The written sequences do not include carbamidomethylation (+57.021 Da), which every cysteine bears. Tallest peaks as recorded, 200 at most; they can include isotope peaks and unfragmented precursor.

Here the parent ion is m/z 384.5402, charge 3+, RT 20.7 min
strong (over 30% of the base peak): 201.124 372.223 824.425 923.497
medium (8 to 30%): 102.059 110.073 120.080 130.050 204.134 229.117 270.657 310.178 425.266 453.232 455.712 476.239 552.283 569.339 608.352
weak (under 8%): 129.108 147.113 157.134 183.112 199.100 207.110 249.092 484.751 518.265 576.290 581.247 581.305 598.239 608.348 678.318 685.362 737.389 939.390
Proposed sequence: DLVSEHVPAGK, probability 99%
Mods: none
Formula: C50H82N14O17
Mass error: +0.5 ppm
Protein: Protein SHORT ROOT IN SALT MEDIUM 1 isoform X1 (LOC101507145, A0A1S2XJ17)
Residues: 836-846
Protein's organism: Cicer arietinum
Precursor neutral mass: 1150.599 Da
Order not shown by the fragments: D1-L2, H6-V7, P8-A9
Fragment ions: y1 = 147.113 | y2 = 204.134 | y4 = 372.223 | y6 = 608.352 | y7 = 737.389 | y8 = 824.425 | y9 = 923.497 | b2 = 229.117 | b3-H2O = 310.178 | a2 = 201.124 | imm H = 110.073

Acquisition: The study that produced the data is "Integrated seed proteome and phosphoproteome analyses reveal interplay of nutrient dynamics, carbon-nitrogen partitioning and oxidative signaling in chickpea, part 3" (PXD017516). Sample source (organism): Cicer arietinum. Enzyme: trypsin. Recorded on TripleTOF 6600.